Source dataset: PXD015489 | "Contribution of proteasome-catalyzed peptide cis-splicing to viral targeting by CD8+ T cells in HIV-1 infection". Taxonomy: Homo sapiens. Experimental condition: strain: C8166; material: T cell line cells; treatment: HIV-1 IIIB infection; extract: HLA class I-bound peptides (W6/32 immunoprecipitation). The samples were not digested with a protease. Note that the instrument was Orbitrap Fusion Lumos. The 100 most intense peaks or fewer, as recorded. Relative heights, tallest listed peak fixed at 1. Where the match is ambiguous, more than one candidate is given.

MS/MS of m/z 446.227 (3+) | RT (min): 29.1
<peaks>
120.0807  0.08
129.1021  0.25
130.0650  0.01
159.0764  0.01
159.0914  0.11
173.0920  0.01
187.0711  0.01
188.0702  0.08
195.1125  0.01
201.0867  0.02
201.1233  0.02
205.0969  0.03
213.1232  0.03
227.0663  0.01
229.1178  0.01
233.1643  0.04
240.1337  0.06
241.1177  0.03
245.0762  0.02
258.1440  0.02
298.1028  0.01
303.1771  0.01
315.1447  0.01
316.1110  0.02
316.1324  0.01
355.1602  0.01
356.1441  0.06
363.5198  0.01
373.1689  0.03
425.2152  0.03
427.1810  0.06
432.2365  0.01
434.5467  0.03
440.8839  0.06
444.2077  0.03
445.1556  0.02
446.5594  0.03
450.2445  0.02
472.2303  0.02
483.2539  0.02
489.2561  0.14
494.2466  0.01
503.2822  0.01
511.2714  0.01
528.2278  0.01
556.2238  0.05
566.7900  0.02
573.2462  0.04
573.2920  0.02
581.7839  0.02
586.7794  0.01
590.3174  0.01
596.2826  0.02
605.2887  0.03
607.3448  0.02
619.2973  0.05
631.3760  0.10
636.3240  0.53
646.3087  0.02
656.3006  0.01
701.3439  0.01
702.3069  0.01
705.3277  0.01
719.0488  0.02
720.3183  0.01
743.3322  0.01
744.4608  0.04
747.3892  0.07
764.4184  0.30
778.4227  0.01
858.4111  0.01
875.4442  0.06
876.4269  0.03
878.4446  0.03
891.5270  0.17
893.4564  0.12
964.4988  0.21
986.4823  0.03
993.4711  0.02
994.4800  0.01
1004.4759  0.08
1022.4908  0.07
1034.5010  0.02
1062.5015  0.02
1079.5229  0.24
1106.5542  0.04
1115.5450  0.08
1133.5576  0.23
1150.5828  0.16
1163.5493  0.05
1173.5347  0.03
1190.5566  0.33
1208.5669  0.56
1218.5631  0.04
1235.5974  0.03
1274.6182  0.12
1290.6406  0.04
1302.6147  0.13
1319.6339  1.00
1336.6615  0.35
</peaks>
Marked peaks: 205.0969 y1 | 489.2561 y3 | 636.3240 y4 | 764.4184 y5 | 893.4564 y6 | 964.4988 y7 | 1079.5229 y8 | 1208.5669 y9 | 258.1440 b2 | 373.1689 b3 | 444.2077 b4 | 573.2462 b5 | 701.3439 b6 | 566.7900 b9^2+ | 315.1447 y2-H2O | 472.2303 y3-NH3 | 619.2973 y4-NH3 | 747.3892 y5-NH3 | 875.4442 y6-H2O | 876.4269 y6-NH3 | 1062.5015 y8-NH3 | 1190.5566 y9-H2O | 240.1337 b2-H2O | 241.1177 b2-NH3 | 355.1602 b3-H2O | 356.1441 b3-NH3 | 427.1810 b4-NH3 | 556.2238 b5-NH3 | 494.2466 b8-NH3^2+ | 1115.5450 b9-NH3 | 1336.6615 prec | 159.0764 int(DA-CO) | 173.0920 int(AE-CO) | 187.0711 int(DA) | 201.0867 int(AE) | 227.0663 int(ED-H2O) | 245.0762 int(ED) | 298.1028 int(EDA-H2O) | 316.1110 int(EDA) | 432.2365 int(FRQ) | 445.1556 int(EDAE) | 120.0807 immonium F | 159.0914 immonium W
Ranked matches: {"KEDAEKFRQW": "confident, 99%"}
PTMs: none
Formula: C60H89N17O18
Calculated monoisotopic mass: 1335.6571 Da
Explained intensity: 54%
Bonds covered: 8 of 9
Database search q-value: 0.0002
Neutral mass: 1335.659 Da
Likely interfering peptide: VEIDNGKQREF (3+, m/z 445.56): 229.1178 b2 | 878.4446 y7 | 993.4711 y8 | 1106.5542 y9 | 1235.5974 y10